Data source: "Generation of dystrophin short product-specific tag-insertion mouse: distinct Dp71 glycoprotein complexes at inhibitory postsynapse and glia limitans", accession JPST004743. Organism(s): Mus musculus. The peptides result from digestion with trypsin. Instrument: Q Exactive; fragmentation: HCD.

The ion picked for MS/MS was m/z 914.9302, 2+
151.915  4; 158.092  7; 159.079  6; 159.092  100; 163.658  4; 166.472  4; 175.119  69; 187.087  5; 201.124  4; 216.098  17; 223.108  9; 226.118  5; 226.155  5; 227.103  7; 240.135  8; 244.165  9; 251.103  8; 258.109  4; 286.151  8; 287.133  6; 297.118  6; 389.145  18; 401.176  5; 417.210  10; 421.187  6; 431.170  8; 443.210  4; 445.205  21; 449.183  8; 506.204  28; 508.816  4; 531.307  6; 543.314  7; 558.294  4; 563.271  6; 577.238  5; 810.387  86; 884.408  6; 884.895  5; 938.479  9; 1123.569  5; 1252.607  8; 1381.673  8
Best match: (+27.99)-FSWGAEGQKPGFGYGGR 30%; or FS(+27.99)WGAEGQKPGFGYGGR 5%
The doubt is over which residue is modified.
Precursor neutral mass: 1827.846 Da
Peak assignments (best match):
151.915  4 = ?; 158.092  7 = y1-NH3; 159.079  6 = ?; 159.092  100 = imm(W); 163.658  4 = ?; 166.472  4 = ?; 175.119  69 = y1; 187.087  5 = ?; 201.124  4 = ?; 216.098  17 = ?; 223.108  9 = ?; 226.118  5 = ?; 226.155  5 = int KP; 227.103  7 = ?; 240.135  8 = ?; 244.165  9 = ?; 251.103  8 = ?; 258.109  4 = int GAE; 286.151  8 = ?; 287.133  6 = ?; 297.118  6 = ?; 389.145  18 = ?; 401.176  5 = ?; 417.210  10 = ?; 421.187  6 = a3; 431.170  8 = b3-H2O; 443.210  4 = ?; 445.205  21 = ?; 449.183  8 = b3; 506.204  28 = b4; 508.816  4 = ?; 531.307  6 = ?; 543.314  7 = ?; 558.294  4 = ?; 563.271  6 = ?; 577.238  5 = b5; 810.387  86 = y8; 884.408  6 = ?; 884.895  5 = ?; 938.479  9 = y9; 1123.569  5 = y11; 1252.607  8 = y12; 1381.673  8 = ?